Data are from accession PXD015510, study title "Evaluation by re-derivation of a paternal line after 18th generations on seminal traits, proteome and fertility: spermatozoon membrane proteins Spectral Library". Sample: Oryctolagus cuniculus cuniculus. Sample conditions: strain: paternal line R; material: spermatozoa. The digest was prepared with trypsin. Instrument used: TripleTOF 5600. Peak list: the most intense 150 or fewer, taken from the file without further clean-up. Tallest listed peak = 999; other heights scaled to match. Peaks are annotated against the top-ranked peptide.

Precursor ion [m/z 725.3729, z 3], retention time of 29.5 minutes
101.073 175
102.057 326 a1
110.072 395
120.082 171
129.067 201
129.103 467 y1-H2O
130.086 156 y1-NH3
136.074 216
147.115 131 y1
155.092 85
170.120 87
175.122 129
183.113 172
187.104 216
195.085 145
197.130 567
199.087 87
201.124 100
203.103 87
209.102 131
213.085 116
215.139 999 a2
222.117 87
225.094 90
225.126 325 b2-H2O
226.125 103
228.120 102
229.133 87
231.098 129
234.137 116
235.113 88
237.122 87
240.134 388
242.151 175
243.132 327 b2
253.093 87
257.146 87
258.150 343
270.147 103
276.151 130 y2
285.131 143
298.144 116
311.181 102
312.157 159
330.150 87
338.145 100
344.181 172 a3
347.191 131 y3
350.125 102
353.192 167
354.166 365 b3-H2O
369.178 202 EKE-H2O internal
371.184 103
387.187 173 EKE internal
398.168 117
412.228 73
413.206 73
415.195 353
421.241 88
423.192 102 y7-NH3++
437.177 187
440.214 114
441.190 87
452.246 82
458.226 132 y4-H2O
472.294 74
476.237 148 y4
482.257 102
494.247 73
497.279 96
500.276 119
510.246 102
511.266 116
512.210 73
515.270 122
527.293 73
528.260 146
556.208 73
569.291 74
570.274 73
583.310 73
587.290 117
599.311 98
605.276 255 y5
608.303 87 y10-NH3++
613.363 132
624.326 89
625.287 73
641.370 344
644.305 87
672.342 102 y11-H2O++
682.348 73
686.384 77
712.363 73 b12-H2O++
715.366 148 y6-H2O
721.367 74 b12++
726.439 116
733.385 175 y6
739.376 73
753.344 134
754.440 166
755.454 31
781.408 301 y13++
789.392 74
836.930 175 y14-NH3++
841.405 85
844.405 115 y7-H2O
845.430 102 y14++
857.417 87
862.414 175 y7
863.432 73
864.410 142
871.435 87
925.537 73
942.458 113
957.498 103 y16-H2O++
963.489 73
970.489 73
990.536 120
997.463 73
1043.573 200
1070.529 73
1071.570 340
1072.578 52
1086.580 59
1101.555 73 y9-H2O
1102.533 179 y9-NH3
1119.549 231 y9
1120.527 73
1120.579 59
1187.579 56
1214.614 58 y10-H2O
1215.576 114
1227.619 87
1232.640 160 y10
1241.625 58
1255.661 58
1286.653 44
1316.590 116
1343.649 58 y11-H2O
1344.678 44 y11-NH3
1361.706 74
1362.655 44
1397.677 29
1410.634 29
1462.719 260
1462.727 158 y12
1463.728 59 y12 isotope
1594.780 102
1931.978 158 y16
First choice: EIELQVTEIEKEKEEAEK
Confidence in the match: 99%
Lower-ranked matches: nothing close
Modifications: none | Calculated mass: 2173.1002 Da | Explained intensity: 35% | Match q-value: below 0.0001